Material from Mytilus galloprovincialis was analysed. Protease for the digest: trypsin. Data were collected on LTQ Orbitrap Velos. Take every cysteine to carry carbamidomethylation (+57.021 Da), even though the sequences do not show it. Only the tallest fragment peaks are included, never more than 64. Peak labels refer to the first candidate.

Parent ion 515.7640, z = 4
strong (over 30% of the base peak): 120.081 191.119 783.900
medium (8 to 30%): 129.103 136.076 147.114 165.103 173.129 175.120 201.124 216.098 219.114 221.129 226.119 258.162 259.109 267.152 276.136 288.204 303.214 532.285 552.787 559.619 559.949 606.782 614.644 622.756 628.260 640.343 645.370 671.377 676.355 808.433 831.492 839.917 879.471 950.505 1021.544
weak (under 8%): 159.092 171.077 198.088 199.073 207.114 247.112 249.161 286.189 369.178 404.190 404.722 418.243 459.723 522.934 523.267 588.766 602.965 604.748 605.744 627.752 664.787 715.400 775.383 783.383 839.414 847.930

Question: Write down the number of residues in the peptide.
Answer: 18 amino acid residues.

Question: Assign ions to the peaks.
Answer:
* 120.081 = imm F
* 129.103 = y1-H2O
* 136.076 = imm Y
* 147.114 = y1
* 191.119 = a2
* 198.088 = QS-H2O internal
* 216.098 = QS internal
* 219.114 = b2
* 276.136 = FQ internal
* 286.189 = y2-NH3
* 303.214 = y2
* 404.722 = y6 2+
* 418.243 = y3
* 522.934 = y14 3+
* 523.267 = y14 3+ iso1
* 532.285 = y4
* 614.644 = y16 3+
* 645.370 = y5
* 676.355 = y12 2+
* 775.383 = y14-NH3 2+
* 783.900 = y14 2+
* 808.433 = y6
* 839.414 = y15-NH3 2+
* 839.917 = y15-NH3 2+ iso1
* 847.930 = y15 2+
* 879.471 = y7
* 950.505 = y8
* 1021.544 = y9

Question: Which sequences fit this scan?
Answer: AFFQSQSDKAAAYINDRK - firm

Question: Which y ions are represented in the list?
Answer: y1, y2, y3, y4, y5, y6, y7, y8, y9, y12, y14, y15 and y16.

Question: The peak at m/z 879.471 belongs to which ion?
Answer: The ion y7 gives the peak at m/z 879.471; it corresponds to the last 7 residues (AYINDRK), charge 1+.

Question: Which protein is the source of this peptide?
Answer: Vitellogenic carboxypeptidase-like protein (MGAL_10B061848, A0A8B6DLG6), residues 267 to 284.